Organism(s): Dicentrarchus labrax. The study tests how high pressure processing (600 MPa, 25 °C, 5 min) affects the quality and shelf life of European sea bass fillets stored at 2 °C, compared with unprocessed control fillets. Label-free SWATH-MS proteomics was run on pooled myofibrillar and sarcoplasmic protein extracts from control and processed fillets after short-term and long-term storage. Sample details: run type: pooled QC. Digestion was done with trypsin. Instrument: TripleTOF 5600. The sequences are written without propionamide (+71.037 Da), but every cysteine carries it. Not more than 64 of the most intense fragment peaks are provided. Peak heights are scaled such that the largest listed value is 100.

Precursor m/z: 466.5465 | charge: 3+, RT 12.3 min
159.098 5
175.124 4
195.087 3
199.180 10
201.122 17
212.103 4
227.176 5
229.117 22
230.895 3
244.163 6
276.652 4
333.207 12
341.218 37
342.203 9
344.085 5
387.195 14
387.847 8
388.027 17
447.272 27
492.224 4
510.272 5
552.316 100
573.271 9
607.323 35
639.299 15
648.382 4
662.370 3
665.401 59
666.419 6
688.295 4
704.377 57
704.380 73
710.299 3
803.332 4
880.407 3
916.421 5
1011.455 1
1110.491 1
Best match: CLGHLDDWPDR
Estimated probability: 0.90
Modifications: only the fixed ones; Monoisotopic mass: 1396.6194 Da; Cleavages seen: 6 of 10; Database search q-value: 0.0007; Species: Dicentrarchus labrax; Residues whose order the peaks leave open: C1-L2, G3-H4, P9-R11
Interpreted peaks: y3 at 387.195, y4 at 573.271, y5 at 688.295, y6 at 803.332, y7 at 916.421, b8 at 1011.455, y9 at 1110.491